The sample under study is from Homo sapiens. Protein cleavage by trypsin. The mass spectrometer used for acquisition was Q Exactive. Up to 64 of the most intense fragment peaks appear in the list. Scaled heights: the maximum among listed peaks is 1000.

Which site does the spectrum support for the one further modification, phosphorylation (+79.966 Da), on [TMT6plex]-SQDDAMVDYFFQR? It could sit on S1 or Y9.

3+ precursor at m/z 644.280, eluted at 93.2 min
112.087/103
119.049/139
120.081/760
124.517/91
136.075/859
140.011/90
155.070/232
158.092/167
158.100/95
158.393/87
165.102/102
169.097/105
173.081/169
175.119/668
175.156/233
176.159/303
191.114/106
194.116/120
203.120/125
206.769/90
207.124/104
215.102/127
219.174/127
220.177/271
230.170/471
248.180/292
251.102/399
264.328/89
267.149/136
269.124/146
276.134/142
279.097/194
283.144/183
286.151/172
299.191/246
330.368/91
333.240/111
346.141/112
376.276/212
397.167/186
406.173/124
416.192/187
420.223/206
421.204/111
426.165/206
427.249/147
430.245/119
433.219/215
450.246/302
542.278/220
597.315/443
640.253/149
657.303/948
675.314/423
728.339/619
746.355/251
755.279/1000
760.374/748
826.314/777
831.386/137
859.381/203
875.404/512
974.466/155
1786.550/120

Site: S1. Peptide: [TMT6plex]-S[Phospho]QDDAMVDYFFQR. Take b(4) at 755.279, y(5) at 760.374 and b(5) at 826.314: this evidence fits S1 and not Y9.

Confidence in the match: 0.99
Labelled peaks:
b(4): 755.279
b(4)-98: 657.303
imm Y: 136.075
b(5): 826.314
imm F: 120.081
y(5): 760.374
y(1): 175.119
b(5)-98: 728.339
y(6): 875.404
whole tag: 230.170
y(4): 597.315
int DY-28: 251.102
y(3): 450.246
b(3)-98: 542.278
y(3)-17: 433.219
int DYF: 426.165
b(6)-98: 859.381
int DY: 279.097
b(1): 397.167
y(2)-17: 286.151
y(1)-17: 158.092
y(7): 974.466
b(3): 640.253
b(2)-98: 427.249
int FQ: 276.134
int VD: 215.102
int MVD: 346.141
imm R-17: 112.087